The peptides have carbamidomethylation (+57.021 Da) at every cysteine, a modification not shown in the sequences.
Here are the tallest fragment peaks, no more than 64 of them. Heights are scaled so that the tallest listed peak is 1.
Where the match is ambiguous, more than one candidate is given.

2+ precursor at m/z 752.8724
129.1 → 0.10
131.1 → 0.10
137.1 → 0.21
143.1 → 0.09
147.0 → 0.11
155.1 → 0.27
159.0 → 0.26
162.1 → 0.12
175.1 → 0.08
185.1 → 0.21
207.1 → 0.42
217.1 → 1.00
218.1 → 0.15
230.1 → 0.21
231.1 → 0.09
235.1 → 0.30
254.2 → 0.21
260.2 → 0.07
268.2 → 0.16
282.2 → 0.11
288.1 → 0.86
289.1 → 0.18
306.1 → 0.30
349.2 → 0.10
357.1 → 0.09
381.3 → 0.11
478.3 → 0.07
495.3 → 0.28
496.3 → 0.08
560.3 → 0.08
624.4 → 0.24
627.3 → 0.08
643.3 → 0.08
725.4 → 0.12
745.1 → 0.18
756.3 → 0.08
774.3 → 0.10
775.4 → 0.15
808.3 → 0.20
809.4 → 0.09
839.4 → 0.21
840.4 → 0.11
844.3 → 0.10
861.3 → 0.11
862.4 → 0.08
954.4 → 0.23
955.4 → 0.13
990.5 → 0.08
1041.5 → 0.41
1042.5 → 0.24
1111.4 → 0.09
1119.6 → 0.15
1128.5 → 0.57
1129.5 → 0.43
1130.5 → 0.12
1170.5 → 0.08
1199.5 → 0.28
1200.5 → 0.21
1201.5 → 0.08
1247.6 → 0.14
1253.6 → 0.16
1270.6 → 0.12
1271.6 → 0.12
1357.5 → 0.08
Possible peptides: {"FSAASSDNTENLIK(+8)": "near certain, 99%"}
Chemical formula: C57[13C]6H101N15[15N]2O25
Calculated monoisotopic mass: 1503.7297 Da
Precursor error: +0.4 ppm
Explained intensity: 65%
Cleavages seen: 13 of 13
From protein: Phosphatidylinositol 3-kinase regulatory subunit alpha (PIK3R1, P27986)
Protein's organism: Homo sapiens
Fragment matches: 137.1 -> y1-H2O; 155.1 -> y1; 207.1 -> a2; 217.1 -> b2-H2O; 235.1 -> b2; 268.2 -> y2; 288.1 -> b3-H2O; 306.1 -> b3; 349.2 -> a4; 381.3 -> y3; 478.3 -> y4-NH3; 495.3 -> y4; 496.3 -> y4 M+1; 624.4 -> y5; 725.4 -> y6; 839.4 -> y7; 840.4 -> y7 M+1; 954.4 -> y8; 955.4 -> y8 M+1; 1041.5 -> y9; 1042.5 -> y9 M+1; 1128.5 -> y10; 1129.5 -> y10 M+1; 1199.5 -> y11; 1200.5 -> y11 M+1; 1253.6 -> y12-NH3; 1270.6 -> y12; 1271.6 -> y12 M+1; 1357.5 -> y13

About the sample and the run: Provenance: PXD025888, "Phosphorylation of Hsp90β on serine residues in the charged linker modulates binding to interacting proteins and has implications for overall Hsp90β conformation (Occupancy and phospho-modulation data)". The biological source of the sample is Homo sapiens. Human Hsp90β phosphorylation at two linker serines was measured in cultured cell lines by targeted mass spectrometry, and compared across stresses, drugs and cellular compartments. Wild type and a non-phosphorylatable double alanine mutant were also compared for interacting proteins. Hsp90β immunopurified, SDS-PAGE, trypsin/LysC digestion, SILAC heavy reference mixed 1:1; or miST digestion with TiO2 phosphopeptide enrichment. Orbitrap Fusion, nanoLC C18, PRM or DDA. Instrument used: Orbitrap Fusion. Low-resolution MS/MS; allow 0.5 m/z on fragment masses.